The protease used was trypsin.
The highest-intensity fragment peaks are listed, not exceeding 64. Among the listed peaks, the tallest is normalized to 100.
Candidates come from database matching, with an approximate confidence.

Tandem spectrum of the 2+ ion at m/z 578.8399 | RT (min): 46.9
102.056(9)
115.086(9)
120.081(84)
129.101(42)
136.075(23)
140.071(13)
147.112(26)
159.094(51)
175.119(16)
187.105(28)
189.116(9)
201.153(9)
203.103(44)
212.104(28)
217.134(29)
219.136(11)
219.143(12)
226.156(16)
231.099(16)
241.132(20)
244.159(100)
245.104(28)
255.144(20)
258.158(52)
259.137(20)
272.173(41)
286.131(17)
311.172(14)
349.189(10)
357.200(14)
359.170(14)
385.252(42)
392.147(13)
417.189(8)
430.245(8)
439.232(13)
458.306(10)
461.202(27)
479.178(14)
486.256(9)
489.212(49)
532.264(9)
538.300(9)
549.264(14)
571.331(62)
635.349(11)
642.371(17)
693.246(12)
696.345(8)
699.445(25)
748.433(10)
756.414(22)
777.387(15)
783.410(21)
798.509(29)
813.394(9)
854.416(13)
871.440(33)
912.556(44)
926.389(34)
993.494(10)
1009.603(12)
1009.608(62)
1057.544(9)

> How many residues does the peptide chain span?
10 residues long.

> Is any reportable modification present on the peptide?
No, nothing to report.

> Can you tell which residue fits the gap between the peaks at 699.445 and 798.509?
gap=99.064; residue=valine (V); residue mass=99.068

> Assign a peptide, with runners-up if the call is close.
FPNVQITLPK - 99%

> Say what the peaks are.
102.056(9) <unassigned>
115.086(9) <unassigned>
120.081(84) <immonium F>
129.101(42) <y1-H2O>
136.075(23) <unassigned>
140.071(13) <unassigned>
147.112(26) <y1>
159.094(51) <unassigned>
175.119(16) <unassigned>
187.105(28) <unassigned>
189.116(9) <unassigned>
201.153(9) <unassigned>
203.103(44) <unassigned>
212.104(28) <unassigned>
217.134(29) <a2>
219.136(11) <unassigned>
219.143(12) <unassigned>
226.156(16) <y2-H2O>
231.099(16) <unassigned>
241.132(20) <unassigned>
244.159(100) <unassigned>
245.104(28) <unassigned>
255.144(20) <unassigned>
258.158(52) <unassigned>
259.137(20) <unassigned>
272.173(41) <unassigned>
286.131(17) <unassigned>
311.172(14) <unassigned>
349.189(10) <unassigned>
357.200(14) <unassigned>
359.170(14) <b3>
385.252(42) <unassigned>
392.147(13) <unassigned>
417.189(8) <unassigned>
430.245(8) <unassigned>
439.232(13) <unassigned>
458.306(10) <y4>
461.202(27) <unassigned>
479.178(14) <unassigned>
486.256(9) <unassigned>
489.212(49) <unassigned>
532.264(9) <unassigned>
538.300(9) <unassigned>
549.264(14) <unassigned>
571.331(62) <unassigned>
635.349(11) <unassigned>
642.371(17) <unassigned>
693.246(12) <unassigned>
696.345(8) <unassigned>
699.445(25) <y6>
748.433(10) <unassigned>
756.414(22) <unassigned>
777.387(15) <unassigned>
783.410(21) <b7-NH3>
798.509(29) <y7>
813.394(9) <unassigned>
854.416(13) <unassigned>
871.440(33) <unassigned>
912.556(44) <y8>
926.389(34) <unassigned>
993.494(10) <unassigned>
1009.603(12) <y9>
1009.608(62) <unassigned>
1057.544(9) <unassigned>

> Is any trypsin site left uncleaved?
No missed cleavages.

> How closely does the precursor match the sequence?
The calculated value is m/z 578.8399, and the resulting error is 0.0 ppm.

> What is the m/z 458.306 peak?
The peak at m/z 458.306 is y4: the last 4 residues (TLPK), charge 1+.